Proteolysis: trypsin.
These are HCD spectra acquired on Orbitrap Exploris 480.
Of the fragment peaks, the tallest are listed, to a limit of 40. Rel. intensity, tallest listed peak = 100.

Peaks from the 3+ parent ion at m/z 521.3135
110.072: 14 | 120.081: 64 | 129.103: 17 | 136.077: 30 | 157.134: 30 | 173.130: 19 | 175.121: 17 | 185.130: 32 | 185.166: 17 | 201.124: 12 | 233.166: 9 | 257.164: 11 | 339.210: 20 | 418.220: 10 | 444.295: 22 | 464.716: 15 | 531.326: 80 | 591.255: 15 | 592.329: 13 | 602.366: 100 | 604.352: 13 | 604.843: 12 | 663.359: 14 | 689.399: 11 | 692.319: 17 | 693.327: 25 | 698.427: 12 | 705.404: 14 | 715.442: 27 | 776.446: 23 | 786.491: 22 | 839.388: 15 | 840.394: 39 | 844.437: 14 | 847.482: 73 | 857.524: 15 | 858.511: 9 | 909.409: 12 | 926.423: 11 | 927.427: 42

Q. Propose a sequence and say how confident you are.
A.
- IAAVHNVAAIASGIVR (secure)

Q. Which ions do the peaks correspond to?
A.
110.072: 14 imm. H | 120.081: 64 ? | 129.103: 17 ? | 136.077: 30 ? | 157.134: 30 a2 | 173.130: 19 ? | 175.121: 17 y1 | 185.130: 32 b2 | 185.166: 17 ? | 201.124: 12 ? | 233.166: 9 ? | 257.164: 11 y2-NH3 | 339.210: 20 ? | 418.220: 10 ? | 444.295: 22 y4 | 464.716: 15 ? | 531.326: 80 y5 | 591.255: 15 ? | 592.329: 13 ? | 602.366: 100 y6 | 604.352: 13 y12^2 | 604.843: 12 ? | 663.359: 14 ? | 689.399: 11 y14^2 | 692.319: 17 ? | 693.327: 25 ? | 698.427: 12 y7-NH3 | 705.404: 14 b7 | 715.442: 27 y7 | 776.446: 23 b8 | 786.491: 22 y8 | 839.388: 15 ? | 840.394: 39 ? | 844.437: 14 ? | 847.482: 73 b9 | 857.524: 15 y9 | 858.511: 9 ? | 909.409: 12 ? | 926.423: 11 ? | 927.427: 42 ?

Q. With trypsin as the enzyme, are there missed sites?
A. Zero missed sites.